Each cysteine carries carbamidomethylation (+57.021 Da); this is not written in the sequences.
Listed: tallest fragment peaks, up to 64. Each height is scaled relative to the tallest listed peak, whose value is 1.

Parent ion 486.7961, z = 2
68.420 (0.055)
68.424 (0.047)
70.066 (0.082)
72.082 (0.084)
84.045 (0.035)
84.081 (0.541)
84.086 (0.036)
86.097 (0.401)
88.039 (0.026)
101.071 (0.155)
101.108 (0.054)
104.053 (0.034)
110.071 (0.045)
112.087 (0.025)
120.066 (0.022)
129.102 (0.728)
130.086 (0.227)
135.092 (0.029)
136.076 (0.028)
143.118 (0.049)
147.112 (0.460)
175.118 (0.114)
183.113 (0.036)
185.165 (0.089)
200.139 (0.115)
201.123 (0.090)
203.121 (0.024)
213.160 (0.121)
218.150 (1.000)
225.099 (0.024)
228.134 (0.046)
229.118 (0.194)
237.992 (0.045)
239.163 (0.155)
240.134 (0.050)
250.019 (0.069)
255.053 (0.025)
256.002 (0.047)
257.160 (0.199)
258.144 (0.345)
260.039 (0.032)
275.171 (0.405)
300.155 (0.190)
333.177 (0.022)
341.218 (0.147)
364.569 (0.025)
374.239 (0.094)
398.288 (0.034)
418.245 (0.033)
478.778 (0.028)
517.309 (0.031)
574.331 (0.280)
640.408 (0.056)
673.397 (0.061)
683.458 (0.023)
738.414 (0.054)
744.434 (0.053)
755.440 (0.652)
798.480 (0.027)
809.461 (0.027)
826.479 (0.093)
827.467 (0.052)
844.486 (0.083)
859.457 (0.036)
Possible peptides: {"KLRIEDAK": 0.95}
Formula: C42H77N13O13 | Calculated mass: 971.5764 Da | Precursor error: +1.3 ppm | Intensity explained: 57% | Bond coverage: 5 of 7 | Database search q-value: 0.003 | Observed mass: 971.578 Da | Stretches of unproven order: L2-R3, I4-E5
Peak assignments:
68.420 (0.055) none
68.424 (0.047) none
70.066 (0.082) none
72.082 (0.084) none
84.045 (0.035) imm(E-H2O)
84.081 (0.541) imm(K-NH3)
84.086 (0.036) none
86.097 (0.401) imm(L/I)
88.039 (0.026) imm(D)
101.071 (0.155) none
101.108 (0.054) a1+
104.053 (0.034) none
110.071 (0.045) none
112.087 (0.025) imm(R-NH3)
120.066 (0.022) none
129.102 (0.728) y1-H2O+
130.086 (0.227) y1-NH3+
135.092 (0.029) none
136.076 (0.028) none
143.118 (0.049) none
147.112 (0.460) y1+
175.118 (0.114) none
183.113 (0.036) none
185.165 (0.089) none
200.139 (0.115) y2-H2O+
201.123 (0.090) y2-NH3+
203.121 (0.024) none
213.160 (0.121) none
218.150 (1.000) y2+
225.099 (0.024) none
228.134 (0.046) none
229.118 (0.194) none
237.992 (0.045) none
239.163 (0.155) none
240.134 (0.050) none
250.019 (0.069) none
255.053 (0.025) none
256.002 (0.047) none
257.160 (0.199) none
258.144 (0.345) none
260.039 (0.032) none
275.171 (0.405) none
300.155 (0.190) none
333.177 (0.022) y3+
341.218 (0.147) none
364.569 (0.025) none
374.239 (0.094) none
398.288 (0.034) b3+
418.245 (0.033) none
478.778 (0.028) none
517.309 (0.031) none
574.331 (0.280) none
640.408 (0.056) b5+
673.397 (0.061) none
683.458 (0.023) none
738.414 (0.054) b6-NH3+
744.434 (0.053) none
755.440 (0.652) b6+
798.480 (0.027) a7+
809.461 (0.027) b7-NH3+
826.479 (0.093) b7+
827.467 (0.052) y7-NH3+
844.486 (0.083) y7+
859.457 (0.036) none

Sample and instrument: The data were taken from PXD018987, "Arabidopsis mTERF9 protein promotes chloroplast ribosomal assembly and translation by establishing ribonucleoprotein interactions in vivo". Sample: Arabidopsis thaliana. Digestion enzyme: trypsin. Data were collected on Q Exactive.